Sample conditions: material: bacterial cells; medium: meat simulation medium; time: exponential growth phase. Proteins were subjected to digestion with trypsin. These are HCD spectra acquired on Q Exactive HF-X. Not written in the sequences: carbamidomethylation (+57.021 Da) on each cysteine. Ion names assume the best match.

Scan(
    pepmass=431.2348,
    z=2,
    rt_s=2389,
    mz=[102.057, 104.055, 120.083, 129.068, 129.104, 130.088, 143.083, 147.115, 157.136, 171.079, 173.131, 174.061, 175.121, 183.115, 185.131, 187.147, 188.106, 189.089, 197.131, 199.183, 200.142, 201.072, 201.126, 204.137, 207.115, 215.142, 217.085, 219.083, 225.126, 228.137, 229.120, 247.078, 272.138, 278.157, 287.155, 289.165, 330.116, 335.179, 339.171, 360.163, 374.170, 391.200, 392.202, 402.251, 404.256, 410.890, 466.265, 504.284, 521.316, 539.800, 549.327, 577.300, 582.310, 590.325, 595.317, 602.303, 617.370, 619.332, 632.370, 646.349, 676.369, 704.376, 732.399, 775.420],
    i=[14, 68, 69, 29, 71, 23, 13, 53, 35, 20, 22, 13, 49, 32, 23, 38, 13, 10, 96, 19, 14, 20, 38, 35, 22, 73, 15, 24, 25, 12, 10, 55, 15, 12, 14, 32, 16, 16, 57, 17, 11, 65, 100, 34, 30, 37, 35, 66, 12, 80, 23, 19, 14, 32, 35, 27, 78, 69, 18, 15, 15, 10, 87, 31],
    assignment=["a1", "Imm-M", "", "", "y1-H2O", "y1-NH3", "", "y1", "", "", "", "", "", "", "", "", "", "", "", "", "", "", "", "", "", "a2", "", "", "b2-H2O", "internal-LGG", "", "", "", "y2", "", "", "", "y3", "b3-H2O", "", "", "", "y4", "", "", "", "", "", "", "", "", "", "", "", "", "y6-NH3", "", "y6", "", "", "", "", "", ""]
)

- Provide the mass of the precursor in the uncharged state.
  860.455 Da, found by subtracting 1.00728 from the m/z and multiplying the difference by 2.

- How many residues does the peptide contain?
  The peptide has 8 residues.

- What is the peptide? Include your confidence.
  EINLGGMK [99%]
Probable co-eluting peptide: MDLISER (2+, m/z 432.22): 175.121 [y1], 247.078 [b2], 360.163 [b3], 391.200 [y3], 504.284 [y4], 617.370 [y5], 732.399 [y6]